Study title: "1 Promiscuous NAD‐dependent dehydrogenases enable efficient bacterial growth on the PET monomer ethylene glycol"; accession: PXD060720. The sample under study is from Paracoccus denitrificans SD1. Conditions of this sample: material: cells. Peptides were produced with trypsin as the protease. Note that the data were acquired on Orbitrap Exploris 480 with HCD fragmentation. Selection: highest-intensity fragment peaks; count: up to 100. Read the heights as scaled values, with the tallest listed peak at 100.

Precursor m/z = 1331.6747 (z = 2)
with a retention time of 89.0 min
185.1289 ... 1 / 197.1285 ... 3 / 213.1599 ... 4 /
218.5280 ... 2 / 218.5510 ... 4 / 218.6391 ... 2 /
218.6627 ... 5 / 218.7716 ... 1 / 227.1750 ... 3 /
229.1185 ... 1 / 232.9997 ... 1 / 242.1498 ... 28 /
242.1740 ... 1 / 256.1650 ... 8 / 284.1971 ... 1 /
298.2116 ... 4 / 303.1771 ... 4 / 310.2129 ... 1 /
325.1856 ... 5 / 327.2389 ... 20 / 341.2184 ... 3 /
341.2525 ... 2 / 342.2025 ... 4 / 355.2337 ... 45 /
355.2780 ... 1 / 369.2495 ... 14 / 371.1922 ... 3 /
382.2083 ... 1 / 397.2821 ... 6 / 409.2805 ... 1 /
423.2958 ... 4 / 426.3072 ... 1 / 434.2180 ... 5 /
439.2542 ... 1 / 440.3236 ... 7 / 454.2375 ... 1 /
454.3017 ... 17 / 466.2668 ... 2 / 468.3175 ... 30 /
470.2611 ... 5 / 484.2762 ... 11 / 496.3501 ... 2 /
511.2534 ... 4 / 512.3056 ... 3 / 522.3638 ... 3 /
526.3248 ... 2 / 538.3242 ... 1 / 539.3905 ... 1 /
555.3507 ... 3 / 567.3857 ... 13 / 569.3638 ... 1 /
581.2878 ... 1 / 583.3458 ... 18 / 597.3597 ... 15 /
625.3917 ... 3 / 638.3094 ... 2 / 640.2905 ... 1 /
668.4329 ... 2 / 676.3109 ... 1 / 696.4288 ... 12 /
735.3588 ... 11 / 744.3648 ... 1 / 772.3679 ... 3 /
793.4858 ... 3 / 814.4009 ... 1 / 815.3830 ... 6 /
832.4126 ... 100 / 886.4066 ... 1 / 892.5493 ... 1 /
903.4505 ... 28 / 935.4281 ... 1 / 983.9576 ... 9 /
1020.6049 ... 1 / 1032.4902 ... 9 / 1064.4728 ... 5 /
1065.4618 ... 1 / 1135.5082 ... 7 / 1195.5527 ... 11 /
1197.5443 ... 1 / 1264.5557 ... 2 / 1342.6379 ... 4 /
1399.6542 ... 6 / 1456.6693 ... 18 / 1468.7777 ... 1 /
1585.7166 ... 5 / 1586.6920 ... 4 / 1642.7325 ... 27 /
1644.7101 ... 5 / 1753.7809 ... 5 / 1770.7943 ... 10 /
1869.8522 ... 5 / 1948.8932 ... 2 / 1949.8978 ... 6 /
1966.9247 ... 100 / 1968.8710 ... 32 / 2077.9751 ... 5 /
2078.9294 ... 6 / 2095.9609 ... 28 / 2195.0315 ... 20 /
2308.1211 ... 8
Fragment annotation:
- 303.18: y2 +QR
- 434.22: y3 +M
- 581.29: y4 +F
- 638.31: y5 +G
- 735.36: y6 +P
- 832.41: y7 +P
- 903.45: y8 +A
- 1032.49: y9 +E
- 1195.55: y10 +Y
- 1342.64: y11 +F
- 1399.65: y12 +G
- 1456.67: y13 +G
- 1585.72: y14 +E
- 1642.73: y15 +G
- 1770.79: y16 +Q
- 1869.85: y17 +V
- 935.43: y17++
- 1966.92: y18 +P
- 983.96: y18++
- 2095.96: y19 +E
- 2195.03: y20 +V
- 2308.12: y21 +I
- 242.15: b3 +VAA
- 355.23: b4 +I
- 468.32: b5 +I
- 567.39: b6 +V
- 696.43: b7 +E
- 793.49: b8 +P
- 892.55: b9 +V
- 1020.60: b10 +Q
- 815.38: y7-NH3
- 1753.78: y16-NH3
- 1948.89: y18-H2O
- 1949.90: y18-NH3
- 2077.98: y19-H2O
- 2078.93: y19-NH3
- 327.24: a4
- 440.32: a5
- 539.39: a6
- 668.43: a7
- 185.13: internal AI
- 197.13: internal PV
- 213.16: internal IV
- 227.18: internal II
- 229.12: internal VE
- 256.17: internal AAI
- 298.21: internal AII
- 325.19: internal PVQ
- 342.20: internal IVE
- 369.25: internal AAII
- 382.21: internal PVQG
- 397.28: internal AIIV
- 439.25: internal IVEP
- 511.25: internal PVQGE
Proposed sequence: VAAIIVEPVQGEGGFYEAPPGFMQR
How sure: very high, 99%
Alternatives: none in contention
Modified residues: none
Theoretical neutral mass: 2661.3261 Da
Precursor mass error: +3.3 ppm
Source protein: 4-aminobutyrate aminotransferase apoenzyme (Pden_2338, A1B4I5)
Protein positions: 197-221
Precursor neutral mass: 2661.335 Da